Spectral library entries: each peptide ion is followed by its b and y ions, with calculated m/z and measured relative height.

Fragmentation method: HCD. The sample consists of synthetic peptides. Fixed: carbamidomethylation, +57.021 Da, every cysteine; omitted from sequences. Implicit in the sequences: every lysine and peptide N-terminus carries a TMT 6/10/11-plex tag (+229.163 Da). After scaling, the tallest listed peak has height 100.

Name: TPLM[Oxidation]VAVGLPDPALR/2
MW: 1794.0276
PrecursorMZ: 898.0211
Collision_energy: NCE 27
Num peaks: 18
175.119 4 y1
331.218 23 b1
456.293 100 y4
541.355 2 b3
668.373 5 y6
688.390 2 b4
732.916 5 y14++
787.459 2 b5
838.478 5 y8
858.496 3 b6
937.547 2 y9
957.564 5 b7
1008.584 3 y10
1014.586 1 b8
1107.652 1 y11
1127.670 5 b9
1339.749 24 b11
1464.824 6 y14

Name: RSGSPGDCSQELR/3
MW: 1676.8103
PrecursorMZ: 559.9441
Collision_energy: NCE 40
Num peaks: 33
175.119 57 y1
193.639 7 b1++
237.155 4 b2++
265.666 5 b3++
288.203 65 y2
309.182 11 b4++
357.708 2 b5++
386.219 7 b6++
386.271 2 b1
417.246 11 y3
443.733 100 b7++
473.303 1 b2
523.748 16 b8++
530.325 2 b3
531.238 10 y9++
545.304 13 y4
567.264 15 b9++
631.293 23 b10++
632.336 32 y5
695.815 23 b11++
752.357 5 b12++
771.431 4 b6
792.367 50 y6
886.458 11 b7
907.394 15 y7
964.415 32 y8
1046.489 1 b8
1061.468 17 y9
1133.521 3 b9
1148.500 2 y10
1205.521 4 y11
1261.579 1 b10
1292.554 4 y12

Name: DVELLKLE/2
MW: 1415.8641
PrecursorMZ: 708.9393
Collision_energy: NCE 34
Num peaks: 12
345.197 53 b1
444.266 24 b2
573.308 46 b3
578.871 100 b6++
618.402 32 y3
635.413 67 b7++
686.392 39 b4
731.486 23 y4
799.476 42 b5
844.570 20 y5
973.613 22 y6
1072.682 22 y7

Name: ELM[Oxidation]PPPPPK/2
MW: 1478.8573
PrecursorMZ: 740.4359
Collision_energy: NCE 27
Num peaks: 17
334.221 4 y4++
359.213 17 b1
376.276 3 y1
382.747 5 y5++
431.273 24 y6++
472.297 25 b2
473.328 6 y2
504.791 3 y7++
570.381 17 y3
619.332 100 b3
667.434 49 y4
716.385 10 b4
764.487 26 y5
813.438 1 b5
861.540 59 y6
1008.575 4 y7
1121.659 3 y8